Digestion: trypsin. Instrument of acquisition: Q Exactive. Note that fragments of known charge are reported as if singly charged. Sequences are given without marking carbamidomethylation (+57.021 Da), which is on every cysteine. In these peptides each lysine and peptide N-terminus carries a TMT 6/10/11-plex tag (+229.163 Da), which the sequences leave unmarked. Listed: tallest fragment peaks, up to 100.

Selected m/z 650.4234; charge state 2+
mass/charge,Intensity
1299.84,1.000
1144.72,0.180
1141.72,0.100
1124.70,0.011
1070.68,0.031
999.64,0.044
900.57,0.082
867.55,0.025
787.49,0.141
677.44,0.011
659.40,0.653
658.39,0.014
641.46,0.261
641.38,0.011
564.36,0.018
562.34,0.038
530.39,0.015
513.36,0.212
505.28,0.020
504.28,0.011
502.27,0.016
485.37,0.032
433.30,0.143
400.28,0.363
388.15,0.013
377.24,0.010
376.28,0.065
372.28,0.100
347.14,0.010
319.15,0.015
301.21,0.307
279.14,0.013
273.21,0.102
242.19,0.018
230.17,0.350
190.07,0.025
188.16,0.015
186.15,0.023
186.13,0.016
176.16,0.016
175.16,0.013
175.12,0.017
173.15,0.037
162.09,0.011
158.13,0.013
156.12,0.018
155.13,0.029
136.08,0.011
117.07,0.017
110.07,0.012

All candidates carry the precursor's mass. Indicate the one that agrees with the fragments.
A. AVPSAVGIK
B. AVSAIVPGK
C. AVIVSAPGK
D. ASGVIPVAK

Chosen: C (AVIVSAPGK).

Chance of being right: 0.95
Fragment ions: 376.28 is y(1) | 433.30 is y(2) | 787.49 is y(6) | 900.57 is y(7) | 999.64 is y(8) | 301.21 is b(1) | 400.28 is b(2) | 513.36 is b(3) | 867.55 is b(7) | 273.21 is a(1) | 372.28 is a(2) | 485.37 is a(3) | 1299.84 is p | 230.17 is cleaved tag